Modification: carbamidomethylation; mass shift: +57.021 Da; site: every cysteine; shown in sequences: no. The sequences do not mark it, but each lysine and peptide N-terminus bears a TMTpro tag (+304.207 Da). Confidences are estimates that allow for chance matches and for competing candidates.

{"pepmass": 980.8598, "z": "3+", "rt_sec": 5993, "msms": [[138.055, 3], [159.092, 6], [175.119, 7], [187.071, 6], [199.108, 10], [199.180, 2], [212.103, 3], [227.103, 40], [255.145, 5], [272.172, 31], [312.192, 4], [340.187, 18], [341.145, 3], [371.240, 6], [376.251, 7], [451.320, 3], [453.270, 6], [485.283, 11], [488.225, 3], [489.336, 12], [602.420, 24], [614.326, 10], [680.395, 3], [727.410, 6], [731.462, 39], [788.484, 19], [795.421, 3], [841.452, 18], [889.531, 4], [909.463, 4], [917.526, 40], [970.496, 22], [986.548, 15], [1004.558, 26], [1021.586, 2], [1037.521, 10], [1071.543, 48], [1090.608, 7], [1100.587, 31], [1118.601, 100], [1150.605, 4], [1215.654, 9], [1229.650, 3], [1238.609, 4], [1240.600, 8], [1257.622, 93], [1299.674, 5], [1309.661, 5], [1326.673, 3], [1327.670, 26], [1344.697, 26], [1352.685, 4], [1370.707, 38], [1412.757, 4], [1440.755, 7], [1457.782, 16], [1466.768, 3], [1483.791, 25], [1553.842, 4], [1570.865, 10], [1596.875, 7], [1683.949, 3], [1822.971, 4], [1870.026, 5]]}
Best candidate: ALLEGESNPEILIWTENIENVPR
Posterior probability: 99%
PTMs: only the fixed ones
Monoisotopic mass: 2939.5565 Da
Precursor error: +0.4 ppm
Share of listed intensity explained: 93%
Backbone bonds with an ion: 22 of 22
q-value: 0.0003
Order taken from the database: none
Marked peaks: [(175.119, "y1"), (272.172, "y2"), (371.240, "y3"), (485.283, "y4"), (614.326, "y5"), (727.410, "y6"), (841.452, "y7"), (970.496, "y8"), (1071.543, "y9"), (1257.622, "y10"), (1370.707, "y11"), (1483.791, "y12"), (1596.875, "y13"), (1822.971, "y15"), (376.251, "b1"), (489.336, "b2"), (602.420, "b3"), (731.462, "b4"), (788.484, "b5"), (917.526, "b6"), (1004.558, "b7"), (1118.601, "b8"), (1215.654, "b9"), (1344.697, "b10"), (1457.782, "b11"), (1570.865, "b12"), (1683.949, "b13"), (1870.026, "b14"), (255.145, "y2-17"), (1240.600, "y10-17"), (1352.685, "y11-18"), (1466.768, "y12-17"), (986.548, "b7-18"), (1100.587, "b8-18"), (1327.670, "b10-17"), (1440.755, "b11-17"), (1553.842, "b12-17"), (889.531, "a6"), (1090.608, "a8"), (187.071, "internal-EG"), (199.108, "internal-PE-28"), (212.103, "internal-NP"), (227.103, "internal-PE"), (340.187, "internal-PEI"), (341.145, "internal-NPE"), (453.270, "internal-PEIL"), (159.092, "imm. W")]

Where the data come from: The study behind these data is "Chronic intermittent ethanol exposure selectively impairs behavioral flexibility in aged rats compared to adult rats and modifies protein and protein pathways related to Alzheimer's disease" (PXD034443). The sample originates from Rattus norvegicus. Sample conditions: material: hippocampus; time: young adult (8 weeks old at start); tmt mix: ethanol gavage and water gavage rats; fraction: 19. Protein digestion was performed with trypsin. Mass spectrometer: Q Exactive HF.